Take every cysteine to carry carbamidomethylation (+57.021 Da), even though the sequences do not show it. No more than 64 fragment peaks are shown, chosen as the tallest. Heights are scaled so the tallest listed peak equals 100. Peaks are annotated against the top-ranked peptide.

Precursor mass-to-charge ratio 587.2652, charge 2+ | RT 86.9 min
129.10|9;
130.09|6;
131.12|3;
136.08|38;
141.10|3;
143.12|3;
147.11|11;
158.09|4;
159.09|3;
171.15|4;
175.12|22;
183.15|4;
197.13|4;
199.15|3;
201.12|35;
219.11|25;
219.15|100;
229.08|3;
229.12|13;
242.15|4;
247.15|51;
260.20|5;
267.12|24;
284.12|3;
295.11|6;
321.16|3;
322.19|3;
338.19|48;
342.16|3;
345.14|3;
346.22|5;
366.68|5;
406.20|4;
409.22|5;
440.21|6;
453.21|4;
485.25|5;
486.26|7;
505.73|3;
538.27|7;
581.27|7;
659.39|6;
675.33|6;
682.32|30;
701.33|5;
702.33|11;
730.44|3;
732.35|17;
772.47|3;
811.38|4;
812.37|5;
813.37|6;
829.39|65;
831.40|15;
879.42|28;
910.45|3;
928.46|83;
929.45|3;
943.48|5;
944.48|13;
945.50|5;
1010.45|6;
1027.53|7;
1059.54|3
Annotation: 175.12 y1; 409.22 y3; 538.27 y4; 675.33 y5; 732.35 y6; 366.68 y6++; 879.42 y7; 440.21 y7++; 1010.45 y8; 505.73 y8++; 295.11 b2; 158.09 y1-NH3; 267.12 a2; 342.16 internal FGH; 136.08 Imm-Y
Sequence: YMFGHEFSR (confidence 99%)
Error: +7.3 ppm
Intensity explained: 22%
Cleavages seen: 7 of 8
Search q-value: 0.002
Observed mass: 1172.516 Da
Termini: one end was not made by the enzyme
Residues the ladder does not order: F7-S8

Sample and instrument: Sample species: Bombyx mori. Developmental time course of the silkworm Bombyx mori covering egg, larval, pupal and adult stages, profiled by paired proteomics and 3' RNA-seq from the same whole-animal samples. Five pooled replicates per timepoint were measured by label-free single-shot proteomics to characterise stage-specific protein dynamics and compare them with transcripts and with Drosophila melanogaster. Experimental condition: material: whole animal; time: egg, freshly laid (white); stage: egg. Enzyme used for proteolysis: trypsin. These are HCD spectra acquired on Orbitrap Exploris 480.